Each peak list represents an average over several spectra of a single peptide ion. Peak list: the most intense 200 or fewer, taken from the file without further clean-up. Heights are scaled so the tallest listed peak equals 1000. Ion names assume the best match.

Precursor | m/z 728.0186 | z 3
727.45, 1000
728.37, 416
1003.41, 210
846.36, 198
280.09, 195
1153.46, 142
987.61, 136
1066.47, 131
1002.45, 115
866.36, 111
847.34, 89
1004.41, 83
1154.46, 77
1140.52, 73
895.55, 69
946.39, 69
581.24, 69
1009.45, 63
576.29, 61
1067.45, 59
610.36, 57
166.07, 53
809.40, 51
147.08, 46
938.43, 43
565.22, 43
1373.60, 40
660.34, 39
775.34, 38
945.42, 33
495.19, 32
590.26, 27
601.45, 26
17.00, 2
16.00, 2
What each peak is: 846.36 = y8 | 280.09 = b3 | 1153.46 = y11 | 987.61 = y19(2+) | 1066.47 = y10 | 866.36 = b9 | 847.34 = y8 13C | 1154.46 = y11 13C | 895.55 = y17(2+) | 581.24 = b6 | 1009.45 = y9 | 1067.45 = y10 13C | 809.40 = b8 | 147.08 = y1 | 1373.60 = y13 | 945.42 = b19-18(2+)
Best hit: AHALSTIDGYSGYGAEQGEKK
Conf.: confident, 99%
PTMs: none
Elemental formula: C94H144N26O34
Intensity explained: 39%
Backbone bonds with an ion: 11 of 20

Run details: Material from Zea mays was analysed. The spectra were recorded with HCD fragmentation. The fragment scans are low resolution (about ±0.5 m/z).